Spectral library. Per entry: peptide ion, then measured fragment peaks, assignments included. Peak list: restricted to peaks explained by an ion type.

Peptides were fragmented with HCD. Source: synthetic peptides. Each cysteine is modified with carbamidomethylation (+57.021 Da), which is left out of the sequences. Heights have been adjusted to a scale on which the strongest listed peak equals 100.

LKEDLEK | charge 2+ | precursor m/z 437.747
129.1023=98 = y1-18
130.0863=10 = y1-17
147.1126=23 = y1
242.1865=15 = b2
258.1455=5 = y2-18
276.1555=6 = y2
372.6938=7 = y6-17^2
381.2051=38 = y6^2
389.2383=10 = y3
428.7435=14 = precursor-18^2
486.2574=7 = b4
504.2643=9 = y4
615.2965=10 = y5-18
633.3082=100 = y5
728.3846=8 = b6
761.4039=34 = y6
Probability correct: 0.99